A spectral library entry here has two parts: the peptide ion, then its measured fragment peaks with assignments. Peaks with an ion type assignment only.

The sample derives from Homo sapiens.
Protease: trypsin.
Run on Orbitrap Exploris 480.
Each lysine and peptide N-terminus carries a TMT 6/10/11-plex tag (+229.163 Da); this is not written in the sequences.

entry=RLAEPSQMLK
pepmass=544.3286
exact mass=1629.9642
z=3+
# peak_mz int Ion
230.170 100.0 tag ion
376.275 58.2 y1
386.272 24.1 b1
482.328 19.4 b2-NH3
489.359 42.6 y2
542.397 17.1 a3
553.365 29.3 b3-NH3
570.395 16.8 b3
620.400 31.8 y3
671.439 62.5 a4
682.409 46.4 b4-NH3
699.435 47.0 b4
731.433 14.3 y4-NH3
796.486 17.4 b5
818.458 8.0 y5-NH3
835.488 11.8 y5
855.527 28.5 a6
865.504 19.7 b6-H2O
883.519 22.1 b6
983.583 38.2 a7
1011.576 36.1 b7
1114.618 16.3 y8-H2O
Conf.: 99%

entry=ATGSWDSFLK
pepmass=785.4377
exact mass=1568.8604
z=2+
# peak_mz int Ion
120.081 11.1 imm F
159.091 7.7 imm W
230.170 100.0 tag ion
273.212 19.4 a1
301.207 29.5 b1
374.259 7.6 a2
376.275 34.6 y1
402.255 10.9 b2
459.275 10.3 b3
489.360 14.3 y2
518.313 11.7 a4
546.308 18.7 b4
636.426 9.1 y3
704.392 10.7 a5
723.460 25.1 y4
732.386 4.9 b5
838.487 10.1 y5
847.414 55.8 b6
906.450 5.1 a7
916.433 6.4 b7-H2O
934.447 24.2 b7
1053.519 19.6 a8
1081.512 12.0 b8
1194.595 5.7 b9
Conf.: 99%